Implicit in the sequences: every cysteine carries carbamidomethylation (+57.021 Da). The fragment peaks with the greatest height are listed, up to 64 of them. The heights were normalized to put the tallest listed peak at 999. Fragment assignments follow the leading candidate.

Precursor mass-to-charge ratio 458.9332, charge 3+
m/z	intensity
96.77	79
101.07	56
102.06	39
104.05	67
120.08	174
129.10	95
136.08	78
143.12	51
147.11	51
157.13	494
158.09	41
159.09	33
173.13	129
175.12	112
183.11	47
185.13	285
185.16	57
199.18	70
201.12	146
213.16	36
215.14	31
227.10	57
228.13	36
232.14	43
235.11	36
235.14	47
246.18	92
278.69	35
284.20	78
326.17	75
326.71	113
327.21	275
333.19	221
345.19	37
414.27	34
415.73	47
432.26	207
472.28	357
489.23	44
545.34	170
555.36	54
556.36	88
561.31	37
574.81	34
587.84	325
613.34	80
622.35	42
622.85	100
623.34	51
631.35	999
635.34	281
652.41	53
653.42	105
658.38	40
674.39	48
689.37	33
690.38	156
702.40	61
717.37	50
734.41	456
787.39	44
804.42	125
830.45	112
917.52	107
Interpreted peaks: y(11)++ at 631.35; b(8)++ at 472.28; y(10)++ at 587.84; y(3) at 333.19; y(4) at 432.26; imm(F) at 120.08; y(5) at 545.34; b(2) at 201.12; a(2) at 173.13; y(1) at 175.12; b(7) at 830.45; y(8) at 917.52; b(6) at 702.40; int LV-CO at 185.16; imm(Q) at 101.07; a(6) at 674.39; b(2)-H2O at 183.11; b(7)++ at 415.73; y(2) at 232.14; y(11)-H2O++ at 622.35; y(1)-NH3 at 158.09; int STR at 345.19; int LV at 213.16
Best hit: ISTRPFQLVTGR - 99%
Chemical formula: C61H103N19O17
Cleavages seen: 9 of 11
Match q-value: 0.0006
Precursor neutral mass: 1373.778 Da
Residues whose order the peaks leave open: T3-R4, P5-F6

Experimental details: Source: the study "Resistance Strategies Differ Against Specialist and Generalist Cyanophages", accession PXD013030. Conditions of this sample: organism: Synechococcus; treatment: cyanophage infection. Proteins were subjected to digestion with trypsin. Measured on Q Exactive (HCD).